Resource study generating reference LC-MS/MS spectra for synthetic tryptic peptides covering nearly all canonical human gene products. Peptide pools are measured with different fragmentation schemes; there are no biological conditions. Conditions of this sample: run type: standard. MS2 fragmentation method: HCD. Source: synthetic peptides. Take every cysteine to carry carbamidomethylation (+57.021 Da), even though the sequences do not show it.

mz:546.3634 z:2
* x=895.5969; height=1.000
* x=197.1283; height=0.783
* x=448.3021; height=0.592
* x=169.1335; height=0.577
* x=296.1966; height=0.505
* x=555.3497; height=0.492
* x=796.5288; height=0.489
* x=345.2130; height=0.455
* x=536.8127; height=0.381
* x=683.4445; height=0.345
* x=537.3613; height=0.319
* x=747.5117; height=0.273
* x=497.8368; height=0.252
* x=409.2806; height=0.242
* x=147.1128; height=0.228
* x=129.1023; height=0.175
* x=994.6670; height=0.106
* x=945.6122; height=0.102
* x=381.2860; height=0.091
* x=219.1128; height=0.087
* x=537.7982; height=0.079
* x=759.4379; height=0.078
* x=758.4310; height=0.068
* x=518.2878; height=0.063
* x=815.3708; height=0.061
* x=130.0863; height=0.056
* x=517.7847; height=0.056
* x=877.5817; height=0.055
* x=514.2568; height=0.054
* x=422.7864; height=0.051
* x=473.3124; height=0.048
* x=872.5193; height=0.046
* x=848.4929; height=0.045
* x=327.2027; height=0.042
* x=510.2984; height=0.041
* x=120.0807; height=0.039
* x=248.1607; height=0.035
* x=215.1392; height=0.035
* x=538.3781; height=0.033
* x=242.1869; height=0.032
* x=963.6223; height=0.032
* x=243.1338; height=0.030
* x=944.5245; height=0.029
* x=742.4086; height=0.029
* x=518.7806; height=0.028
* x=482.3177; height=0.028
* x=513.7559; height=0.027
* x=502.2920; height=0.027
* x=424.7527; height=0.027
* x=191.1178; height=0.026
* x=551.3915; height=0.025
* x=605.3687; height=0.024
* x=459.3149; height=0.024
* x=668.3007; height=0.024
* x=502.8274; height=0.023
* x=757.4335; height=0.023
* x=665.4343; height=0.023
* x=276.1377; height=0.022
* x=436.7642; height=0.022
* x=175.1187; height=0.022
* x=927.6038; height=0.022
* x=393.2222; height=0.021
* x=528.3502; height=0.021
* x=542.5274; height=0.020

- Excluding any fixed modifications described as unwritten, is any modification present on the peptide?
  No, none to report.

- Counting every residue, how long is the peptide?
  A total of 10 residues.

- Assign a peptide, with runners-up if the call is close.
  PVVLKPIPTK (prob. 99%)

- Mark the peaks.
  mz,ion
147.1128,y(1)
248.1607,y(2)
345.2130,y(3)
555.3497,y(5)
683.4445,y(6)
796.5288,y(7)
895.5969,y(8)
448.3021,y(8) 2+
994.6670,y(9)
497.8368,y(9) 2+
197.1283,b(2)
296.1966,b(3)
409.2806,b(4)
747.5117,b(7)
422.7864,b(8) 2+
945.6122,b(9)
473.3124,b(9) 2+
129.1023,y(1)-H2O
130.0863,y(1)-NH3
327.2027,y(3)-H2O
665.4343,y(6)-H2O
877.5817,y(8)-H2O
927.6038,b(9)-H2O
169.1335,a(2)
381.2860,a(4)
537.3613,p-H2O 2+
242.1869,int. LK

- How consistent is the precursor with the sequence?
  The m/z calculates to 546.3630, so the error is +0.8 ppm.

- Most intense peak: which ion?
  At m/z 895.5969: y(8), corresponding to the last 8 residues (VLKPIPTK), charge 1+.

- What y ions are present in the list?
  y1, y2, y3, y5, y6, y7, y8 and y9.